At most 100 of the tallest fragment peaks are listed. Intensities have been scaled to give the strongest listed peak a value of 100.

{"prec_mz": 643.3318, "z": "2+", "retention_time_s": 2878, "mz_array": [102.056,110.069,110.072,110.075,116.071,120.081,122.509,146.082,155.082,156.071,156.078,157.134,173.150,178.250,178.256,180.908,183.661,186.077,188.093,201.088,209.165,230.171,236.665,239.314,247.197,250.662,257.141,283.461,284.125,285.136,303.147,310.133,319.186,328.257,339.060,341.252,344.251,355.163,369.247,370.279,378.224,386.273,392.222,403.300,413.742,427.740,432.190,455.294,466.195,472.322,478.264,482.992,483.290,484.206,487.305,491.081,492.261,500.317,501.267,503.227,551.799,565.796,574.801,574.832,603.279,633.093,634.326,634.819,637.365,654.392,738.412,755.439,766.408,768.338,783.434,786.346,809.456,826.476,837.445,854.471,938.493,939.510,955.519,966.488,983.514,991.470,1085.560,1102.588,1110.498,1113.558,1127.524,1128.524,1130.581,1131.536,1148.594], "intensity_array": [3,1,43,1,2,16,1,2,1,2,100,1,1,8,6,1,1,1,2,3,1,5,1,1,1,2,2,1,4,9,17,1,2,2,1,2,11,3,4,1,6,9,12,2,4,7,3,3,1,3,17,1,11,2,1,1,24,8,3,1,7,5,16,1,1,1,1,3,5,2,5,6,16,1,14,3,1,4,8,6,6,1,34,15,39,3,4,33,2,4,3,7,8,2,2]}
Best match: (+229.16)-RNPGEAEFH
Certainty: 99%
Other possibilities: n/a
Modified residues: a TMT 6/10/11-plex tag on the N-terminus
Molecular formula: C53[13C]4H85N16[15N]O17
Calculated mass: 1284.6414 Da
Matched intensity: 75%
Observed mass: 1284.649 Da
Termini: one end was not made by the enzyme
Stretches of unproven order: P3-G4
Peak annotations: 156.078 = y1; 110.072 = immonium H; 983.514 = b7; 955.519 = a7; 1102.588 = a8; 492.261 = b7++; 303.147 = y2; 766.408 = b5-NH3; 120.081 = immonium F; 966.488 = b7-NH3; 783.434 = b5; 392.222 = b5++; 483.290 = b2-NH3; 285.136 = y2-H2O; 386.273 = b1; 500.317 = b2; 837.445 = b6-NH3; 1130.581 = b8; 427.740 = b6++; 755.439 = a5; 854.471 = b6; 565.796 = b8++; 230.171 = intact tag; 637.365 = b4-NH3; 284.125 = int. PGE; 826.476 = a6; 1113.558 = b8-NH3; 786.346 = y7; 201.088 = int. EA; 472.322 = a2; 355.163 = int. PGEA; 634.819 = p-NH3++; 102.056 = immonium E; 432.190 = y3; 319.186 = b4-NH3++; 484.206 = int. PGEAE; 654.392 = b4; 634.326 = p-H2O++; 503.227 = y4; 768.338 = y7-H2O; 155.082 = int. PG

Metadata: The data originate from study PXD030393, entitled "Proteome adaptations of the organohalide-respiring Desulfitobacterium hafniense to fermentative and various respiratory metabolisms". The sample was sourced from Desulfitobacterium hafniense DCB-2. Recorded for this sample: strain: DCB-2; material: cells; extract: OFF-Gel peptide fraction; fraction: 06. Proteolysis: trypsin. MS/MS on Orbitrap Fusion Lumos, fragmentation by HCD.